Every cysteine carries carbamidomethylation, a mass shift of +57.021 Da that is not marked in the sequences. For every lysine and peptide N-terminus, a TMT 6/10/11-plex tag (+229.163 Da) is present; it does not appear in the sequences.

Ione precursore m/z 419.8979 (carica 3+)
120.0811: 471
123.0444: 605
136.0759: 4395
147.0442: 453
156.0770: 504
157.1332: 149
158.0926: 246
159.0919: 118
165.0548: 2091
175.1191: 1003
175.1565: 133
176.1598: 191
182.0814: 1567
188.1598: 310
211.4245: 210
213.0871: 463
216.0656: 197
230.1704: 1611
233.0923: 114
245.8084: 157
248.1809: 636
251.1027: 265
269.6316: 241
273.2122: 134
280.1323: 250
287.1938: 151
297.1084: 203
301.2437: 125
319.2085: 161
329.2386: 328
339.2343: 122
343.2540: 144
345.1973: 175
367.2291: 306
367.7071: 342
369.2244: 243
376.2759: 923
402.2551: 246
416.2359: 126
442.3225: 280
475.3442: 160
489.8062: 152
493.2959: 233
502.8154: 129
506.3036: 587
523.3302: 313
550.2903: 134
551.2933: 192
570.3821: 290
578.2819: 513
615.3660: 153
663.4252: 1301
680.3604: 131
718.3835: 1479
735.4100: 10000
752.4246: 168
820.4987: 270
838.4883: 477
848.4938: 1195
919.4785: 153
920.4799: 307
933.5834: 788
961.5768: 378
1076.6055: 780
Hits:
#1 HRPDLIDY (98%)
Calculated mass: 1256.6716 Da | Precursor error: +0.2 ppm | Share of listed intensity explained: 60% | Cleavages seen: 6 of 7 | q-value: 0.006 | Precursor neutral mass: 1256.672 Da | Termini: one end was not made by the enzyme | Residues the ladder does not order: P3-D4
Fragment annotation: b4 (735.4100), Imm-Y (136.0759), tag ion (230.1704), y1 (182.0814), b4-NH3 (718.3835), b5 (848.4938), a6 (933.5834), b7 (1076.6055), b2-NH3 (506.3036), int. PD (213.0871), b6 (961.5768), b2 (523.3302), b1 (367.2291), a5 (820.4987), y2 (297.1084), b5-NH3^2 (416.2359), a1 (339.2343)

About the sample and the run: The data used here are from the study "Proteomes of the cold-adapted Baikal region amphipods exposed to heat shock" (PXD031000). Sample details: organism: Eulimnogammarus verrucosus; material: whole body; mixed conditions: heat shock (24.6 °C, 24 h), control 6 °C before and after exposition, pooled reference. The protein sample was treated with trypsin for digestion. Recorded on Q Exactive. Where isotope peaks gave a fragment's charge, it was converted to its singly charged m/z.